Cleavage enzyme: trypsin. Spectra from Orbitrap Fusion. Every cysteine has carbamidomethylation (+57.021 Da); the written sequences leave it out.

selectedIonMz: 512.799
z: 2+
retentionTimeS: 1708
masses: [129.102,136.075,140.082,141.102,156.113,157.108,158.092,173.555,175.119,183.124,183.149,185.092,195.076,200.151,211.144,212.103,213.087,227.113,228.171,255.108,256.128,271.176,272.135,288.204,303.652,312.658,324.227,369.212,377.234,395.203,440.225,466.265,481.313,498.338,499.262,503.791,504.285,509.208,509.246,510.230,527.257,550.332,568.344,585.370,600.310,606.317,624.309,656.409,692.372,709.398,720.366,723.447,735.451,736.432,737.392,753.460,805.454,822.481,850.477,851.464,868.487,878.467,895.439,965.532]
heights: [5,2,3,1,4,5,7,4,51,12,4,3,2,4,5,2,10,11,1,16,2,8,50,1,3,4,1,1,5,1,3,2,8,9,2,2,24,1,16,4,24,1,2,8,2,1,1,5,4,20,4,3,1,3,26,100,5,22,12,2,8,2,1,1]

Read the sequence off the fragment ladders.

The precursor's neutral mass is 1023.583 Da, given m/z 512.799 and charge 2+.

Take water plus a proton (19.018) as the start and read the y series from the C-terminus:
y1 175.119: +156.101 = R
y2 288.204: +113.085 = L/I
y4 498.338: +210.134 = a gap that may be L/I + P (this step gives no order)
y5 585.370: +87.032 = S
y6 656.409: +71.039 = A
y7 753.460: +97.051 = P
y8 868.487: +115.027 = D
What is left from the last y ion to MH+: 156.10 = R

b series, read from the N-terminus, starting from a proton (1.007):
b2 272.135: +271.128 = a gap that may be D + R (this step gives no order)
b4 440.225: +168.090 = a gap that may be A + P (this step gives no order)
b5 527.257: +87.032 = S
b6 624.309: +97.052 = P
b7 737.392: +113.083 = L/I
b8 850.477: +113.085 = L/I
The last b ion falls 156.10 short of MH+ minus water, which corresponds to R

Matched peptide: RDPASPLLR. Calculated mass: 1023.583 Da. These steps cannot tell L from I.

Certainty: 99%
Marked peaks: 157.108 = y1-H2O | 158.092 = y1-NH3 | 175.119 = y1 | 183.149 = internal PL-CO | 185.092 = internal SP | 211.144 = internal PL | 212.103 = b4-NH3++ | 213.087 = internal DP | 255.108 = b2-NH3 | 256.128 = internal PAS | 271.176 = y2-NH3 | 272.135 = b2 | 288.204 = y2 | 303.652 = b6-H2O++ | 312.658 = b6++ | 324.227 = internal PLL | 369.212 = internal ASPL | 377.234 = y7++ | 440.225 = b4 | 466.265 = internal PASPL | 481.313 = y4-NH3 | 498.338 = y4 | 499.262 = a5 | 503.791 = precursor-H2O++ | 504.285 = precursor-NH3++ | 509.246 = b5-H2O | 510.230 = b5-NH3 | 527.257 = b5 | 568.344 = y5-NH3 | 585.370 = y5 | 624.309 = b6 | 656.409 = y6 | 709.398 = a7 | 720.366 = b7-NH3 | 735.451 = y7-H2O | 736.432 = y7-NH3 | 737.392 = b7 | 753.460 = y7 | 822.481 = a8 | 850.477 = b8 | 851.464 = y8-NH3 | 868.487 = y8